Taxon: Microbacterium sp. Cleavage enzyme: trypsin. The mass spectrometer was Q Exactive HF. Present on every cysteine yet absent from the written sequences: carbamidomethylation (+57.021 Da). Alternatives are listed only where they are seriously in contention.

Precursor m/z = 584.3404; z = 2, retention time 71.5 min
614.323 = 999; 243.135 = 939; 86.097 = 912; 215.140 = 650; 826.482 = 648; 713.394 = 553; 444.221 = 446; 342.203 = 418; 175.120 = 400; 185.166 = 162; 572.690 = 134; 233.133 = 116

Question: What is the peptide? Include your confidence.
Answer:
1. ELVIVGIPGDR | 99%

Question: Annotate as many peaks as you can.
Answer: immonium L/I at 86.097, y1 at 175.120, a2 at 215.140, b2 at 243.135, b3 at 342.203, y4 at 444.221, y6 at 614.323, y7 at 713.394, y8 at 826.482

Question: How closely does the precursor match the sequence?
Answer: The mass error is +0.3 ppm, as the calculated m/z is 584.3402.

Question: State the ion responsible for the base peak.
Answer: Assignment for m/z 614.323: y6, i.e. the last 6 residues (GIPGDR), charge 1+.